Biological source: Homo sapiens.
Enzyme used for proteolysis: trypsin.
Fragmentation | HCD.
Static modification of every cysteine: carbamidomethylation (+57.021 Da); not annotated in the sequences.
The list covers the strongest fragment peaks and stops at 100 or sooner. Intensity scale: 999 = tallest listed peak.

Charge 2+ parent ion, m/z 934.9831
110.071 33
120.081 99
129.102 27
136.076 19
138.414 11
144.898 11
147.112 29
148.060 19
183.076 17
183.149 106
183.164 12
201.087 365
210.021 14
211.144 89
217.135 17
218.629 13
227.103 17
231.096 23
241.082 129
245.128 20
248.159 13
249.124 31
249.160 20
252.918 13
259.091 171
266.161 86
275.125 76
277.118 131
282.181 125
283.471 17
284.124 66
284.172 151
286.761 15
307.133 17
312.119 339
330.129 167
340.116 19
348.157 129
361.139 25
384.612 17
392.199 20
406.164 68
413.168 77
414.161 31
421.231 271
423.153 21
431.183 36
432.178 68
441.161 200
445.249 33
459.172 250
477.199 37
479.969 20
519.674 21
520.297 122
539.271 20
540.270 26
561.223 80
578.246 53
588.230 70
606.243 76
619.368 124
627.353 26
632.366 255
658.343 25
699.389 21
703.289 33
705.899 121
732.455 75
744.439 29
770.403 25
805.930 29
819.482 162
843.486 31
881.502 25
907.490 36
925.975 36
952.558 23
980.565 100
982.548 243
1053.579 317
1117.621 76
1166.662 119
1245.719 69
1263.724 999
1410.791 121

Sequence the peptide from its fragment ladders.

The precursor sits at m/z 934.9831 with charge 2+, so the neutral mass is 1867.952 Da.

With water plus a proton (19.018) as the starting point, the y ladder from the C-terminus reads:
y1 147.112: +128.094 = K
y2 284.172: +137.060 = H
y3 421.231: +137.059 = H
y4 520.297: +99.066 = V
y5 619.368: +99.071 = V
y6 732.455: +113.087 = L/I
y7 819.482: +87.027 = S
y8 982.548: +163.066 = Y
y9 1053.579: +71.031 = A
y10 1166.662: +113.083 = L/I
y11 1263.724: +97.062 = P
y12 1410.791: +147.067 = F
End of the y ladder to MH+: 458.17 = unidentified residues

b ladder from the N-terminus, baseline proton = 1.007:
b2 259.091: +258.084 = a gap consistent with E + E
b3 330.129: +71.038 = A
b4 459.172: +129.043 = E
b5 606.243: +147.071 = F
b6 703.289: +97.046 = P

Partial sequence: (258.084 Da)AEFPLAYSLVVHHK. L = Leu or Ile.

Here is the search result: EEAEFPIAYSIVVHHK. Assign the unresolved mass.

The gap of 258.084 is EE, calculated 258.085.
Whole peptide: calculated 1867.947 Da, measured 1867.952.

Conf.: firm
Ions assigned:
| m/z | ion |
|---|---|
| 147.112 | y1 |
| 284.172 | y2 |
| 421.231 | y3 |
| 520.297 | y4 |
| 619.368 | y5 |
| 732.455 | y6 |
| 819.482 | y7 |
| 982.548 | y8 |
| 1053.579 | y9 |
| 1166.662 | y10 |
| 1263.724 | y11 |
| 632.366 | y11++ |
| 1410.791 | y12 |
| 705.899 | y12++ |
| 805.930 | y14++ |
| 259.091 | b2 |
| 330.129 | b3 |
| 459.172 | b4 |
| 606.243 | b5 |
| 703.289 | b6 |
| 129.102 | y1-H2O |
| 266.161 | y2-H2O |
| 1245.719 | y11-H2O |
| 241.082 | b2-H2O |
| 312.119 | b3-H2O |
| 441.161 | b4-H2O |
| 588.230 | b5-H2O |
| 231.096 | a2 |
| 578.246 | a5 |
| 925.975 | precursor-H2O++ |
| 183.076 | int(EA-H2O) |
| 183.149 | int(PI-CO) |
| 201.087 | int(EA) |
| 211.144 | int(PI) |
| 217.135 | int(FP-CO) |
| 245.128 | int(FP) |
| 249.124 | int(EF-CO) |
| 275.125 | int(HH) |
| 277.118 | int(EF) |
| 282.181 | int(PIA) |
| 348.157 | int(AEF) |
| 477.199 | int(EAEF) |
| 110.071 | H immonium |
| 120.081 | F immonium |
| 136.076 | Y immonium |